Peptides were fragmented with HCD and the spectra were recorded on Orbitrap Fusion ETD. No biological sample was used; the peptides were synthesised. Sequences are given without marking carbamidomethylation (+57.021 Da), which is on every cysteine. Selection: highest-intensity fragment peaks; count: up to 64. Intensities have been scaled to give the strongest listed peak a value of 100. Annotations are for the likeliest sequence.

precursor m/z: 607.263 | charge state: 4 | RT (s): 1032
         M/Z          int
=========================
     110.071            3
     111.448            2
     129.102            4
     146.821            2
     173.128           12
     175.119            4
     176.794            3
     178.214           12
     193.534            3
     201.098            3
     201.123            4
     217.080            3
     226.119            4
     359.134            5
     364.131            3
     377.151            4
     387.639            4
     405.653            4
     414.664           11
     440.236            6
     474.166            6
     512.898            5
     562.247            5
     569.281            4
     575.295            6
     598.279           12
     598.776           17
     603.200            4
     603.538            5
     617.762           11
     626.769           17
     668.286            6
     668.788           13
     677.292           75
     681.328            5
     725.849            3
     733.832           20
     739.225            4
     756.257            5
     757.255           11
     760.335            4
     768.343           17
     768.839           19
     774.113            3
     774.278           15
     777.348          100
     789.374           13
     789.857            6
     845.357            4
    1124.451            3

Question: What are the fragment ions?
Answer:
175.119: y1
440.236: y3
569.281: y4
562.247: y9(2+)
626.769: y10(2+)
677.292: y11(2+)
733.832: y12(2+)
777.348: y13(2+)
359.134: b3
474.166: b4
603.200: b5
774.278: b7
789.374: y6-H2O
617.762: y10-H2O(2+)
668.286: y11-H2O(2+)
668.788: y11-NH3(2+)
768.343: y13-H2O(2+)
768.839: y13-NH3(2+)
756.257: b7-H2O
757.255: b7-NH3
173.128: SL-CO internal
201.123: SL internal
110.071: immonium H

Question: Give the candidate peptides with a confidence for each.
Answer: PTCDENGVSLTENSDHTEHQR, high, 99%

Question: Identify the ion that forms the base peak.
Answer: m/z 777.348 is labelled y13(2+), which refers to the last 13 residues (SLTENSDHTEHQR), charge 2+.